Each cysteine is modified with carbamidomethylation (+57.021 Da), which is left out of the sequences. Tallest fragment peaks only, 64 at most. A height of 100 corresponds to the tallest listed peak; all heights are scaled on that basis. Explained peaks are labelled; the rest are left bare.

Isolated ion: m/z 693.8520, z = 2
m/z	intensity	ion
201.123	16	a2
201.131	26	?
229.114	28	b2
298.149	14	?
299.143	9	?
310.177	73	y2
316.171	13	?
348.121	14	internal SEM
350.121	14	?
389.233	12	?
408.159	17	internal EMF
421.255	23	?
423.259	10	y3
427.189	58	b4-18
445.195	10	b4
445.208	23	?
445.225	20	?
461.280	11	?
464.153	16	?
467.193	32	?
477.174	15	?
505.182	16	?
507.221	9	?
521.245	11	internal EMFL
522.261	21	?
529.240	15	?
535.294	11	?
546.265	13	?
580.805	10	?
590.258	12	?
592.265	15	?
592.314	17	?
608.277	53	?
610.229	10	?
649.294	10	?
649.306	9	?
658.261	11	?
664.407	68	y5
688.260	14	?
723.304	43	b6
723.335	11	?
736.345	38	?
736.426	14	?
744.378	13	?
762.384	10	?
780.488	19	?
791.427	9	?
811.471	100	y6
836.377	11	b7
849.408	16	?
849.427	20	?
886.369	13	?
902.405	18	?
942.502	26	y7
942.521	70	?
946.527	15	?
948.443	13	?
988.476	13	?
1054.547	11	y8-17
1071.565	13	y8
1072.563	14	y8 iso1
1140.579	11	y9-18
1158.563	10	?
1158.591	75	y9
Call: DISEMFLQIYK - firm
Modified residues: none; Elemental formula: C64H99N13O19S; Error: -0.5 ppm; Share of listed intensity explained: 44%; Bonds covered: 8 of 10; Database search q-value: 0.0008; Protein match: Mucin-1 (MUC1, P15941); Taxon: Homo sapiens; Residues the ladder does not order: D1-I2, Y10-K11

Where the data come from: The study covers Homo sapiens and Sus scrofa domesticus. Protease used: trypsin. Which instrument? Bruker Daltonics timsTOF series.